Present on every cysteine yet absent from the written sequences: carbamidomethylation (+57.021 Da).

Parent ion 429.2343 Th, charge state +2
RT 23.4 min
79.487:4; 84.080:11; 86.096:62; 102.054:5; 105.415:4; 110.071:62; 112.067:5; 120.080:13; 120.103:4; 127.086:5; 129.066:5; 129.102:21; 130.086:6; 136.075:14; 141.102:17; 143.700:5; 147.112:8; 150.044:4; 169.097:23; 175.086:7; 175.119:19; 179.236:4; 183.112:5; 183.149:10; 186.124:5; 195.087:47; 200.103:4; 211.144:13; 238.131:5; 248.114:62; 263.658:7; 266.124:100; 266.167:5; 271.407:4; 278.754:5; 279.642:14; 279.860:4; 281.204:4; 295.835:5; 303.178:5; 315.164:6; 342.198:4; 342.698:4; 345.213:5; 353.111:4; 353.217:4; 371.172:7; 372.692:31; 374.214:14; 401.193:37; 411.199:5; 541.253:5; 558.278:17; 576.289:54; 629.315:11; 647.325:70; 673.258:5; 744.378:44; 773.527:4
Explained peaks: immonium L/I at 86.096 | y1 at 175.119 | a2 at 183.149 | b2 at 211.144 | y2 at 303.178 | PAW[+15.9949] internal at 371.172 | y6 2+ at 372.692 | y3 at 374.214 | y4-H2O at 558.278 | y4 at 576.289 | y5 at 647.325 | y6 at 744.378
Sequence: IPAW[+15.9949]AQR
Match confidence: 90%
Modified residues: oxidation on W4 | Chemical formula: C39H60N12O10 | Monoisotopic mass: 856.4555 Da | Precursor error: -1.7 ppm | Matched intensity: 37% | Bond coverage: 6 of 6 | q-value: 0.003 | Order taken from the database: none

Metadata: This one is from Prevotella intermedia ATCC 25611 = DSM 20706. Cells lysed and fractionated; SDS-PAGE into 12 gel segments, in-gel trypsin digestion; Dionex UHPLC with Orbitrap Fusion Lumos, FAIMS, HCD/CID/ETD/EThcD. The sample: strain: ATCC 25611. Digestion of the proteins employed trypsin. For these measurements the instrument was Orbitrap Fusion Lumos.